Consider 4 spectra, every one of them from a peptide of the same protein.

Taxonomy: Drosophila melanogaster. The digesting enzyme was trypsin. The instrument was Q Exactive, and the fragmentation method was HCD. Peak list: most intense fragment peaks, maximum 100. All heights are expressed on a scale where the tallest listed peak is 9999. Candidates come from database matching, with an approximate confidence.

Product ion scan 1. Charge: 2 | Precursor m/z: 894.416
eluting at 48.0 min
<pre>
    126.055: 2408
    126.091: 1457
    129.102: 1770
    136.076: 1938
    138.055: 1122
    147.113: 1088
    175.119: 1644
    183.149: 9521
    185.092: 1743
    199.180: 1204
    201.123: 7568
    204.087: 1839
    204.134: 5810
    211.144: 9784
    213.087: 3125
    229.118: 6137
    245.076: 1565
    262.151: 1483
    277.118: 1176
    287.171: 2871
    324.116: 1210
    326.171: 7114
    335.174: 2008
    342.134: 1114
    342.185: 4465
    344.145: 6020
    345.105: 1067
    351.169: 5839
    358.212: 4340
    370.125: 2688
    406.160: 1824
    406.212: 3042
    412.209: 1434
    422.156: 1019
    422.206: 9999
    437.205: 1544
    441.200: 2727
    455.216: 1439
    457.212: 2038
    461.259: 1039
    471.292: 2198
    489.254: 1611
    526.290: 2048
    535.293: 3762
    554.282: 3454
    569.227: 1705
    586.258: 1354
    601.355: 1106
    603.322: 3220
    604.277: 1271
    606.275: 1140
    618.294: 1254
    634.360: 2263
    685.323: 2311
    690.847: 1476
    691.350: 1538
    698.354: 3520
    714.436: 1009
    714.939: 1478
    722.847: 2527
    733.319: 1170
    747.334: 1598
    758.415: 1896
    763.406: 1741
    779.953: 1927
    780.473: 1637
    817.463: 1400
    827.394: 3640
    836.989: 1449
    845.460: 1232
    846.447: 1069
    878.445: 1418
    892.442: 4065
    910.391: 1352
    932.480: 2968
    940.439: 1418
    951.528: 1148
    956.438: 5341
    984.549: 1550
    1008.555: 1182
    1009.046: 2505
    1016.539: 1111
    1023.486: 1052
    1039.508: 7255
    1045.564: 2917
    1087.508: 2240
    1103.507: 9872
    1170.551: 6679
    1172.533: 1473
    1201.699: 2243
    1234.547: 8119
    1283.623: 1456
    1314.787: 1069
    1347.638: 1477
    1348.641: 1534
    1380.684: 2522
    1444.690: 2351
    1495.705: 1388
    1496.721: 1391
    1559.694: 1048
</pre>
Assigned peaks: 147.113 y1 | 204.134 y2 | 351.169 y3 | 422.206 y4 | 535.293 y5 | 698.354 y6 | 827.394 y7 | 956.438 y8 | 1103.507 y9 | 1234.547 y10 | 1347.638 y11 | 1444.690 y12 | 722.847 y12^2 | 229.118 b2 | 344.145 b3 | 441.200 b4 | 554.282 b5 | 685.323 b6 | 129.102 y1-18 | 287.171 y3-64 | 471.292 y5-64 | 892.442 y8-64 | 1039.508 y9-64 | 1170.551 y10-64 | 1380.684 y12-64 | 690.847 y12-64^2 | 1495.705 y13-64 | 201.123 a2 | 526.290 a5 | 326.171 internal DPL | 342.185 internal PLM | 406.160 internal FEE | 422.156 internal EEY | 455.216 internal EDPL | 457.212 internal DPLM | 489.254 internal PLMF | 569.227 internal FEEY | 618.294 internal PLMFE | 747.334 internal PLMFEE | 136.076 Y immonium | 691.350 y12-64^2+i | 1348.641 y11+i | 1496.721 y13-64+i
Candidate peptides: {"VEDPLMFEEYIAM(+15.99)GK": 0.99}

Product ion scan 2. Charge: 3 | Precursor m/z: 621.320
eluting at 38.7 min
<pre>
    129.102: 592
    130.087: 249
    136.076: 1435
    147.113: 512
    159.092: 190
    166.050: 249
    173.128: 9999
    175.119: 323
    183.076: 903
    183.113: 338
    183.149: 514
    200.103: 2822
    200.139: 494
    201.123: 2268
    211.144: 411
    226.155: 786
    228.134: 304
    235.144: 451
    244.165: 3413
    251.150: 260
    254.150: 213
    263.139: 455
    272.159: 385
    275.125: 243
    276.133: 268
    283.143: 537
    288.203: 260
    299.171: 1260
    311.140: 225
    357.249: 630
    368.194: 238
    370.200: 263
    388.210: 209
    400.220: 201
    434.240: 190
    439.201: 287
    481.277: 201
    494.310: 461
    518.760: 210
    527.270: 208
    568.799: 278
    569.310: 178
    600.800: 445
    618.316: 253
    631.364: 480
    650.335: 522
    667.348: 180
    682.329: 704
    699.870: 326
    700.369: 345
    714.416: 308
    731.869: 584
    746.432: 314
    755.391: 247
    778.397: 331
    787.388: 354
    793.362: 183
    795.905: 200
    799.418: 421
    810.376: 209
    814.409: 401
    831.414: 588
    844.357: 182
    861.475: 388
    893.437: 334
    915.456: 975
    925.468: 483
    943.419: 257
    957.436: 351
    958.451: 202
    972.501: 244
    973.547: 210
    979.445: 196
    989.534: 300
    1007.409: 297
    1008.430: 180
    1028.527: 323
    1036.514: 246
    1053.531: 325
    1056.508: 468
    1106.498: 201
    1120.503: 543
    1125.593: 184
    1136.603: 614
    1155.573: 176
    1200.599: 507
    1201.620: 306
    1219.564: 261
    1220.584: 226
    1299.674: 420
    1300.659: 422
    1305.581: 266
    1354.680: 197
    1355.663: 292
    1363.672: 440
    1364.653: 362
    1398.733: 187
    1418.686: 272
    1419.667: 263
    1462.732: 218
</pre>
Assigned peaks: 147.113 y1 | 244.165 y2 | 357.249 y3 | 494.310 y4 | 631.364 y5 | 778.397 y6 | 925.468 y7 | 1053.531 y8 | 527.270 y8^2 | 1200.599 y9 | 600.800 y9^2 | 1363.672 y10 | 682.329 y10^2 | 1462.732 y11 | 731.869 y11^2 | 795.905 y12^2 | 831.414 y13^2 | 201.123 b2 | 272.159 b3 | 400.220 b4 | 129.102 y1-18 | 130.087 y1-17 | 226.155 y2-18 | 861.475 y7-64 | 989.534 y8-64 | 1036.514 y8-17 | 518.760 y8-17^2 | 1136.603 y9-64 | 568.799 y9-64^2 | 650.335 y10-64^2 | 1398.733 y11-64 | 699.870 y11-64^2 | 787.388 y12-17^2 | 799.418 y13-64^2 | 183.113 b2-18 | 254.150 b3-18 | 481.277 b5-18 | 173.128 a2 | 183.149 internal LP-28 | 200.103 internal AQ | 200.139 internal QV-28 | 211.144 internal LP | 228.134 internal QV | 235.144 internal VY-28 | 251.150 internal HL | 263.139 internal VY | 275.125 internal HH | 276.133 internal FQ | 283.143 internal YF-28 | 299.171 internal AQV | 311.140 internal YF | 388.210 internal HHL | 439.201 internal YFQ | 136.076 Y immonium | 700.369 y11-64^2+i
Candidate peptides: {"SIAQVYFQFM(+15.99)HHLPK": 0.99}

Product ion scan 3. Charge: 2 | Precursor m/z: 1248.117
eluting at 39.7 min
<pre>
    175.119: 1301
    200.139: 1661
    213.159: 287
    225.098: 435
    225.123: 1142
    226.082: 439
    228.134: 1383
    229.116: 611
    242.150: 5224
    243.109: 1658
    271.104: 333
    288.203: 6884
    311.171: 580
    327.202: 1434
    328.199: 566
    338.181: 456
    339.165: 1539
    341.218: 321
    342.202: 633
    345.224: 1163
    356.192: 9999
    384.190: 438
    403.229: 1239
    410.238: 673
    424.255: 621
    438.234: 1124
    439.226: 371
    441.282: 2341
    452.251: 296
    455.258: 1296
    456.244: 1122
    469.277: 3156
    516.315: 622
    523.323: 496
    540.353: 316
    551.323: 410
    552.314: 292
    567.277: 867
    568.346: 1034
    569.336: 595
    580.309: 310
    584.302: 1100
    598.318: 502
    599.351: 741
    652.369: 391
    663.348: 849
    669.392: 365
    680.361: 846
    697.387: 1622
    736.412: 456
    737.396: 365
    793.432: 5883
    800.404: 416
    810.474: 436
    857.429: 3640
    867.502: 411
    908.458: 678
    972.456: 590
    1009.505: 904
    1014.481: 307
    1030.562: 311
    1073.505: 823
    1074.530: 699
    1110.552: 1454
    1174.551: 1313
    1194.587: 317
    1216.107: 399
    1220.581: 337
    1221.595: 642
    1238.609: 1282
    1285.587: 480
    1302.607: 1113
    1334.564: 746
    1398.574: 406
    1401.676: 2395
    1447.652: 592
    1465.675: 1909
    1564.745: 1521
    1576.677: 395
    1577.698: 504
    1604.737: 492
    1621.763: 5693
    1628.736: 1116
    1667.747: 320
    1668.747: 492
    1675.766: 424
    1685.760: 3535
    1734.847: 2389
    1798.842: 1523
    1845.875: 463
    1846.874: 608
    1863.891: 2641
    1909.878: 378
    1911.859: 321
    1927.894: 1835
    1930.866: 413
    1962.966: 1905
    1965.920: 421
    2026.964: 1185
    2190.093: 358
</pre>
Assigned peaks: 175.119 y1 | 288.203 y2 | 403.229 y3 | 516.315 y4 | 663.348 y5 | 800.404 y6 | 857.429 y7 | 972.456 y8 | 1073.505 y9 | 1174.551 y10 | 1302.607 y11 | 1465.675 y12 | 1628.736 y13 | 1685.760 y14 | 1798.842 y15 | 1927.894 y16 | 2026.964 y17 | 242.150 b2 | 356.192 b3 | 469.277 b4 | 568.346 b5 | 697.387 b6 | 810.474 b7 | 1030.562 b9 | 599.351 y5-64 | 736.412 y6-64 | 793.432 y7-64 | 908.458 y8-64 | 1009.505 y9-64 | 1110.552 y10-64 | 1238.609 y11-64 | 1285.587 y11-17 | 1401.676 y12-64 | 1447.652 y12-18 | 1564.745 y13-64 | 1667.747 y14-18 | 1734.847 y15-64 | 1863.891 y16-64 | 1909.878 y16-18 | 1962.966 y17-64 | 2190.093 y19-64 | 225.123 b2-17 | 338.181 b3-18 | 339.165 b3-17 | 452.251 b4-17 | 551.323 b5-17 | 680.361 b6-17 | 1621.763 b14-17 | 328.199 a3 | 441.282 a4 | 540.353 a5 | 669.392 a6 | 1216.107 prec-64^2 | 200.139 internal NI-28 | 213.159 internal IV | 228.134 internal NI | 243.109 internal QN | 327.202 internal NIV | 342.202 internal IVE | 455.258 internal QNIV | 456.244 internal NIVE | 1668.747 y14-18+i
Candidate peptides: {"IQNIVELGYYQTTDGHM(+15.99)IDLR": 0.99}

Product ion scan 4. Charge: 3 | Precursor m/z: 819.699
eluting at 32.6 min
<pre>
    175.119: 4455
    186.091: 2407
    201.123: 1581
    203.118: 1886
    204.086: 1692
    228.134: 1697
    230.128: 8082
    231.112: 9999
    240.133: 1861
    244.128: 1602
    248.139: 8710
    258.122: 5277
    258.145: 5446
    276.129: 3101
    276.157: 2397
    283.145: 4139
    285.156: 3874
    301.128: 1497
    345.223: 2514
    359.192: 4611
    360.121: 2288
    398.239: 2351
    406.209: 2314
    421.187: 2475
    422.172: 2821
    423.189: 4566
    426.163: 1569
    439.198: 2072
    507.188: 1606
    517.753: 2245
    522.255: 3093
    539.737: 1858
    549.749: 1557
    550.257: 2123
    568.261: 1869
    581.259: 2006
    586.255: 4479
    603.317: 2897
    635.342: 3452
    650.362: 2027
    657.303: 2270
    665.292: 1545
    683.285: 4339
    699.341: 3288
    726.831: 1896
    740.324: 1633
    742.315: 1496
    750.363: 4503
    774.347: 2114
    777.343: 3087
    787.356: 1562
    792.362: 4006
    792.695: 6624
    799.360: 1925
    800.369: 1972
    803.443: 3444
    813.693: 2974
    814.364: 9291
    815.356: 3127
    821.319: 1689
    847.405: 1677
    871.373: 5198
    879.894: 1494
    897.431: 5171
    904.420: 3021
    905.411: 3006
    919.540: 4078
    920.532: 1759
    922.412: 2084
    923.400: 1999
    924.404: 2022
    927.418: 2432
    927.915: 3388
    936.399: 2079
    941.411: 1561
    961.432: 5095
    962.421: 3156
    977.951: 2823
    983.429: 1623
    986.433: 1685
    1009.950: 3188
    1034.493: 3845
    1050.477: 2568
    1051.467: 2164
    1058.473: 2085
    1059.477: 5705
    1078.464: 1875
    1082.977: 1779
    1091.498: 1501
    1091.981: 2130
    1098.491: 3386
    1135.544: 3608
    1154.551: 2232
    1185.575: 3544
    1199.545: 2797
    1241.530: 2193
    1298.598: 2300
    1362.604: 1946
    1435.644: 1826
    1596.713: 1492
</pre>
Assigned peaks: 276.157 y2 | 423.189 y3 | 699.341 y5 | 814.364 y6 | 961.432 y7 | 1098.491 y8 | 549.749 y8^2 | 1199.545 y9 | 1362.604 y10 | 936.399 y14^2 | 1009.950 y15^2 | 1091.498 y16^2 | 276.129 b2 | 439.198 b3 | 586.255 b4 | 879.894 b13^2 | 258.145 y2-18 | 359.192 y3-64 | 522.255 y4-64 | 635.342 y5-64 | 750.363 y6-64 | 897.431 y7-64 | 1034.493 y8-64 | 517.753 y8-64^2 | 1135.544 y9-64 | 1298.598 y10-64 | 904.420 y14-64^2 | 977.951 y15-64^2 | 1059.477 y16-64^2 | 258.122 b2-18 | 421.187 b3-18 | 422.172 b3-17 | 568.261 b4-18 | 683.285 b5-18 | 941.411 b7-17 | 1078.464 b8-17 | 539.737 b8-17^2 | 1241.530 b9-17 | 740.324 b11-17^2 | 871.373 b13-17^2 | 927.418 b14-18^2 | 927.915 b14-17^2 | 1082.977 b16-17^2 | 248.139 a2 | 813.693 prec-18^3 | 426.163 internal YFD
Candidate peptides: {"QFYFDKEHYTHFDLYM(+15.99)EK": 0.99}

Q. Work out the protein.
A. Larval serum protein 1 alpha chain (Lsp1alpha, P11995).

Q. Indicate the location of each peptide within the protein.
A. VEDPLMFEEYIAMGK (46-60), QFYFDKEHYTHFDLYMEK (61-78), IQNIVELGYYQTTDGHMIDLR (430-450), SIAQVYFQFMHHLPK (518-532).

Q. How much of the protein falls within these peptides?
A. The sequence coverage is 69 of 816 residues, equal to 8%.